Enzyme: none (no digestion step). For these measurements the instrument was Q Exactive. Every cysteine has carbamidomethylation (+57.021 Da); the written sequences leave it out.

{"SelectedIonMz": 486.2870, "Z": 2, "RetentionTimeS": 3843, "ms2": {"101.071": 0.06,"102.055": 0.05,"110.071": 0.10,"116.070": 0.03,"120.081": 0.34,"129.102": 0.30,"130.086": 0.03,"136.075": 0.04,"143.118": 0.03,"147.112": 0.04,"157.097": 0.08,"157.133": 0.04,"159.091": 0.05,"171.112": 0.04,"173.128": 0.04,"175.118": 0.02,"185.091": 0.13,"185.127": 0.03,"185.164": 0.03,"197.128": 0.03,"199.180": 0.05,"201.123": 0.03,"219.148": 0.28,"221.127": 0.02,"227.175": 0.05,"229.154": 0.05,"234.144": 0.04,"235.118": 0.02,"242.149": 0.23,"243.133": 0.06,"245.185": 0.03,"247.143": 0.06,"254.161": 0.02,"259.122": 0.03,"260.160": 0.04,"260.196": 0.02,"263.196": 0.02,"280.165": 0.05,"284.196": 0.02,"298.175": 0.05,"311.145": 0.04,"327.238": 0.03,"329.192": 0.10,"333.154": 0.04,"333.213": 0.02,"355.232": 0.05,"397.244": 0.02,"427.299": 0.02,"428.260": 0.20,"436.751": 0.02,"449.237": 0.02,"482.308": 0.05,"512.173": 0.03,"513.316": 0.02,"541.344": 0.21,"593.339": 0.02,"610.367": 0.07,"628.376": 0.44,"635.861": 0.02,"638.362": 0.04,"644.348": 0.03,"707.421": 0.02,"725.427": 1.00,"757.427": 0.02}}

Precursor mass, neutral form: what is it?
In daltons, 970.559, from (m/z − 1.00728) × 2.

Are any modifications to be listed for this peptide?
Modifications to report: none.

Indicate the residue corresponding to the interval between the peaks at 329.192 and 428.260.
For a gap of 99.068, the match is valine (V), with residue mass 99.068.

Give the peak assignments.
116.070: y1 +P | 329.192: y3 +GR | 428.260: y4 +V | 541.344: y5 +I | 628.376: y6 +S | 725.427: y7 +P | 436.751: y8^2+ +F | 247.143: b2 +VF | 254.161: y2-H2O | 610.367: y6-H2O | 707.421: y7-H2O | 219.148: a2 | 129.102: int(VG-CO) | 157.097: int(VG) | 173.128: int(SI-CO) | 185.091: int(PS) | 201.123: int(SI) | 280.165: int(PSI-H2O) | 298.175: int(PSI) | 397.244: int(PSIV) | 120.081: imm F

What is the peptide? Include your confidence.
VFPSIVGRP (prob. 99%)

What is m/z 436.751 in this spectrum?
The identity of the m/z 436.751 peak is y8^2+: the last 8 residues (FPSIVGRP), charge 2+.